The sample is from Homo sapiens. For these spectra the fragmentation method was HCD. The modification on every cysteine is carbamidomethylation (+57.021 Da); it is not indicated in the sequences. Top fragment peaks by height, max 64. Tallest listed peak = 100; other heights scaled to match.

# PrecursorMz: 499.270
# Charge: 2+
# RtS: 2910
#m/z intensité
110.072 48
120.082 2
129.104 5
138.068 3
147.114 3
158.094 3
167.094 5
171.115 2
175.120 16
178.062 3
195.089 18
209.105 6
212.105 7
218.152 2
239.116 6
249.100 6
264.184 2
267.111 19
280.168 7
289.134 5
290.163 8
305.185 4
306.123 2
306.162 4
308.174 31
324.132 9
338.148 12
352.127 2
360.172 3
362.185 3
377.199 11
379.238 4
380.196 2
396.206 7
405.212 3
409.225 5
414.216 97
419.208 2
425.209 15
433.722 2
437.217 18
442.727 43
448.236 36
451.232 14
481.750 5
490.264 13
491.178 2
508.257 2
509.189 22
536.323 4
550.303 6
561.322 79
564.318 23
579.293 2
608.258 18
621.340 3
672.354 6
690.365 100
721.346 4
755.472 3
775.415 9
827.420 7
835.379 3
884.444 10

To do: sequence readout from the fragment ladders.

A precursor at m/z 499.270 with charge 2+ means a neutral mass of 996.525 Da.

y ladder, starting at 19.018 for water plus a proton, read from the C-terminus:
y1 175.120: +156.102 = R
y2 306.162: +131.042 = M
y3 377.199: +71.037 = A
y4 448.236: +71.037 = A
y5 561.322: +113.086 = L/I
y6 690.365: +129.043 = E
y7 827.420: +137.055 = H
y8 884.444: +57.024 = G
Subtract the last y ion from the whole peptide (MH+): 113.09 = L/I

Series: b; read from: N-terminus; start: a proton (1.007):
b2 171.115: +170.108 = perhaps A + V, or G + L/I (order unknown)
b3 308.174: +137.059 = H
b4 437.217: +129.043 = E
b5 550.303: +113.086 = L/I
b6 621.340: +71.037 = A
Remaining mass between the last b ion and MH+ - H2O: 358.18 = an unread stretch

Peptide match LGHELAAMR; calc. mass 996.517 Da. The ladders do not distinguish L from I.

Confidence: 99%
Identified fragments: 110.072 is imm(H) | 158.094 is y1-NH3 | 167.094 is internal GH-CO | 171.115 is b2 | 175.120 is y1 | 195.089 is internal GH | 239.116 is internal HE-CO | 249.100 is internal HE-H2O | 267.111 is internal HE | 289.134 is y2-NH3 | 290.163 is b3-H2O | 306.123 is internal GHE-H2O | 306.162 is y2 | 308.174 is b3 | 324.132 is internal GHE | 360.172 is y3-NH3 | 362.185 is internal HEL-H2O | 377.199 is y3 | 380.196 is internal HEL | 405.212 is y7-H2O²⁺ | 409.225 is a4 | 414.216 is y7²⁺ | 419.208 is b4-H2O | 433.722 is y8-H2O²⁺ | 437.217 is b4 | 442.727 is y8²⁺ | 448.236 is y4 | 451.232 is internal HELA | 490.264 is p-H2O²⁺ | 550.303 is b5 | 561.322 is y5 | 621.340 is b6 | 672.354 is y6-H2O | 690.365 is y6 | 827.420 is y7 | 884.444 is y8